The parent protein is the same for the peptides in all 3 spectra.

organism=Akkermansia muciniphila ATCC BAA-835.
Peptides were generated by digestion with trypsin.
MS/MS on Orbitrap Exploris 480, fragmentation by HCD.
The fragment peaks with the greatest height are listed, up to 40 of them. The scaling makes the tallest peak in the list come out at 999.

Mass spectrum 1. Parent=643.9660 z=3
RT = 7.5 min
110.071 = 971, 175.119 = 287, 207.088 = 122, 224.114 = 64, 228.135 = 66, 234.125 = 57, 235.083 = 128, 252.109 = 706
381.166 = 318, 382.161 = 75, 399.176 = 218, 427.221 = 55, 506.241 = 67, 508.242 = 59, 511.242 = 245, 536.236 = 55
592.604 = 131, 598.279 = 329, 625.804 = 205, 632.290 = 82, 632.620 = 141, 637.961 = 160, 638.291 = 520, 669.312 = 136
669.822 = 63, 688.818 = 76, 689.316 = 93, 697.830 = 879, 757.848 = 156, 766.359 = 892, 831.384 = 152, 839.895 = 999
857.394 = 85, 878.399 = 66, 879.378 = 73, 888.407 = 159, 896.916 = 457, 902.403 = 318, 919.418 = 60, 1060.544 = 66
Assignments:
175.119	y1
506.241	y8²⁺
625.804	y11²⁺
697.830	y13²⁺
766.359	y14²⁺
511.242	y14³⁺
839.895	y15²⁺
896.916	y16²⁺
598.279	y16³⁺
252.109	b2
399.176	b3
536.236	b4
919.418	b9
857.394	y7-NH3
688.818	y13-H2O²⁺
689.316	y13-NH3²⁺
757.848	y14-NH3²⁺
831.384	y15-NH3²⁺
888.407	y16-NH3²⁺
235.083	b2-NH3
381.166	b3-H2O
224.114	a2
508.242	a4
637.961	parent-H2O³⁺
638.291	parent-NH3³⁺
110.071	immonium H
Candidates, best first:
1. HNFHGSPAAHGSMMHRR | high

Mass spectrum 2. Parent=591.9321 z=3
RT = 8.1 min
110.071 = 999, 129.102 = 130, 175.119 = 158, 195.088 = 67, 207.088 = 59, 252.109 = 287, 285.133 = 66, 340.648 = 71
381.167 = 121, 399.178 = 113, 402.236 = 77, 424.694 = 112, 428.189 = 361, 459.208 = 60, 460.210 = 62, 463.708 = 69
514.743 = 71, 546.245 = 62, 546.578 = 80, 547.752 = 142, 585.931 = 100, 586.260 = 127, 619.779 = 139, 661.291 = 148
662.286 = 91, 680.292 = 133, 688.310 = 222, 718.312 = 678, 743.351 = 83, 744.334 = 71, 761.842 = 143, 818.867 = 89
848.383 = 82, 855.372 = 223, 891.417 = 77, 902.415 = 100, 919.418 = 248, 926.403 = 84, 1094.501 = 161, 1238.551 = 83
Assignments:
175.119	y1
661.291	y5
718.312	y6
855.372	y7
428.189	y7²⁺
926.403	y8
463.708	y8²⁺
1094.501	y10
547.752	y10²⁺
1238.551	y12
619.779	y12²⁺
688.310	y13²⁺
459.208	y13³⁺
761.842	y14²⁺
818.867	y15²⁺
546.245	y15³⁺
252.109	b2
399.178	b3
680.292	b6
340.648	b6²⁺
848.383	b8
424.694	b8²⁺
919.418	b9
460.210	b9²⁺
381.167	b3-H2O
662.286	b6-H2O
891.417	a9
585.931	parent-H2O³⁺
586.260	parent-NH3³⁺
195.088	HG internal
285.133	FH internal
110.071	immonium H
546.578	y15³⁺ M+1
Candidates, best first:
1. HNFHGSPAAHGSMMHR | high

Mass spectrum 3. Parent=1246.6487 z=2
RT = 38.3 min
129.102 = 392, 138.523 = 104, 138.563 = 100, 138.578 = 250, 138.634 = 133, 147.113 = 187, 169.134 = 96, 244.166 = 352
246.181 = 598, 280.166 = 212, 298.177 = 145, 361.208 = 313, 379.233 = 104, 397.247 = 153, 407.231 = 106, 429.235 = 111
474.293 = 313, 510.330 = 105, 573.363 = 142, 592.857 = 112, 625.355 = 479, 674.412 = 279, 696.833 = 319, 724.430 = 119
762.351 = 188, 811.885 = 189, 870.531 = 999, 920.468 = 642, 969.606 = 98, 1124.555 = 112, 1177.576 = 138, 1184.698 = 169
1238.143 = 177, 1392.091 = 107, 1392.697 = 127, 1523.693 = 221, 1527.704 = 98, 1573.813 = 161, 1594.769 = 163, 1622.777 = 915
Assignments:
147.113	y1
246.181	y2
361.208	y3
474.293	y4
573.363	y5
674.412	y6
870.531	y8
969.606	y9
920.468	b8
1177.576	b10
696.833	b13²⁺
1523.693	b14
762.351	b14²⁺
1622.777	b15
811.885	b15²⁺
129.102	a2
1594.769	a15
1238.143	parent-NH3²⁺
280.166	PVT-H2O internal
298.177	PVT internal
397.247	VPVT internal
429.235	TVID internal
510.330	PVTVI internal
625.355	PVTVID internal
Candidates, best first:
1. VGMTRLFDQESGAMVPVTVIDVK | high

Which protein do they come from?
Large ribosomal subunit protein uL3 (rplC, B2UMU0).

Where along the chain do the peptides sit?
VGMTRLFDQESGAMVPVTVIDVK (10-32), HNFHGSPAAHGSMMHR (128-143), HNFHGSPAAHGSMMHRR (128-144).

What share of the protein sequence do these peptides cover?
A total of 40 of 211 residues (19%).